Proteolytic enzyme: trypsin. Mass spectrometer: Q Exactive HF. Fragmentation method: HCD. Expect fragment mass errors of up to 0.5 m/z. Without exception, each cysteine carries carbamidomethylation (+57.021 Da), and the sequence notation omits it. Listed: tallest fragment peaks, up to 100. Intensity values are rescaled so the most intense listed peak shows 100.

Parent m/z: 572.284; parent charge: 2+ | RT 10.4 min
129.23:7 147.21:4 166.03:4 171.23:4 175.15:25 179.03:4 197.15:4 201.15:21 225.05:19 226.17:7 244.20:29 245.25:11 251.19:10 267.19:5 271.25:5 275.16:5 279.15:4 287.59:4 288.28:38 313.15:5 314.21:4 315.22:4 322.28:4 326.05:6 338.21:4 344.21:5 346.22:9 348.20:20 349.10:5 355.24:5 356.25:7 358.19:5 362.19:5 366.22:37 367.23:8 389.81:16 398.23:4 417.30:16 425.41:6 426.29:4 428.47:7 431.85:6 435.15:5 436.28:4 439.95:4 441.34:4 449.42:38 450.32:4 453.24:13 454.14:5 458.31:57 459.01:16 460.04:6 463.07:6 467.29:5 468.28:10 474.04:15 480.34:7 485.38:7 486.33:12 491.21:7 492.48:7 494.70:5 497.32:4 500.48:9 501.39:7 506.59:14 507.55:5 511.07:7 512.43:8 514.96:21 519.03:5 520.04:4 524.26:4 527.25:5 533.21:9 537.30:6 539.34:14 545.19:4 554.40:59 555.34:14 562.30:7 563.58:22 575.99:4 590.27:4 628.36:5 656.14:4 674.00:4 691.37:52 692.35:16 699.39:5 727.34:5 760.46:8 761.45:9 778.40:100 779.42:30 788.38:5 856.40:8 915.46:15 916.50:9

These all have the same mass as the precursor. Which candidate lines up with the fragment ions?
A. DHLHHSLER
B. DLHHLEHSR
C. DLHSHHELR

Option C.

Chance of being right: 99%
Fragment annotation: 175.15 (y1) | 201.15 (a2) | 271.25 (y2-NH3) | 288.28 (y2) | 338.21 (a3) | 346.22 (y5++) | 348.20 (b3-H2O) | 366.22 (b3) | 367.23 (b3 13C) | 389.81 (y6++) | 417.30 (y3) | 435.15 (b4-H2O) | 449.42 (y7-H2O++) | 453.24 (b4) | 454.14 (b4 13C) | 458.31 (y7++) | 514.96 (y8++) | 537.30 (y4-NH3) | 554.40 (y4) | 555.34 (y4 13C) | 563.58 (precursor-H2O++) | 590.27 (b5) | 691.37 (y5) | 692.35 (y5 13C) | 727.34 (b6) | 760.46 (y6-H2O) | 778.40 (y6) | 779.42 (y6 13C) | 856.40 (b7) | 915.46 (y7) | 916.50 (y7 13C)